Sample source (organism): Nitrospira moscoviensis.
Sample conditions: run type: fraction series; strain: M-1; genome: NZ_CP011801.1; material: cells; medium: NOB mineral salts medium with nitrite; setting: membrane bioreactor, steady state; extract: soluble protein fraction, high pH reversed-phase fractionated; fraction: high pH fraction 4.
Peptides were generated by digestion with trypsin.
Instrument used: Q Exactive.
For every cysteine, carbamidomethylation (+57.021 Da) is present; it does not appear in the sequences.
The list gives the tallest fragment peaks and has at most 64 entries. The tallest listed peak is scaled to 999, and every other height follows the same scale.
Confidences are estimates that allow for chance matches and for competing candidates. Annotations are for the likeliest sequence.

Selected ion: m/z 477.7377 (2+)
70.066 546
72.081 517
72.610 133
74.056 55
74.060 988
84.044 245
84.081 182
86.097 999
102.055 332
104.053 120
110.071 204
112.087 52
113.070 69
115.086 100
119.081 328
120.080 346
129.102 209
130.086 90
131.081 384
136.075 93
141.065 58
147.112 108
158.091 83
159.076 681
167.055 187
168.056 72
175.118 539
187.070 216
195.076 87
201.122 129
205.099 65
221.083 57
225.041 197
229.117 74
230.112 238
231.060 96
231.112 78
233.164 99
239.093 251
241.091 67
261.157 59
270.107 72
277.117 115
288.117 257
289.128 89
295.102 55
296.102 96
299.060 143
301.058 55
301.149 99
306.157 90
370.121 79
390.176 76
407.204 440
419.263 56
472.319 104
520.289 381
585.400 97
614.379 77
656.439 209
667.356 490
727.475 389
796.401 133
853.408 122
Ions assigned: {"y1 +R": 175.118, "y2 +M": 306.157, "y3 +T": 407.204, "y4 +I": 520.289, "y5 +F": 667.356, "y6 +E": 796.401, "b2 +TG": 159.076, "b3 +E": 288.117, "y1-17": 158.091, "y2-17": 289.128, "y3-17": 390.176, "b2-18": 141.065, "b3-18": 270.107, "a1": 74.060, "a2": 131.081, "internal GE": 187.070, "internal FI-28": 233.164, "internal FI": 261.157, "internal EF": 277.117, "immonium E-18": 84.044, "immonium L/I": 86.097, "immonium E": 102.055, "immonium M": 104.053, "immonium R-17": 112.087, "immonium F": 120.080}
Top candidate: TGEFITMR
Estimated confidence: 0.99
Formula: C41H67N11O13S
Precursor mass error: -3.4 ppm
Backbone bonds with an ion: 6 of 7
Protein: Arginine--tRNA ligase (argS, A0A0K2GGE3)
Location: 392-399
Residues the ladder does not order: T1-G2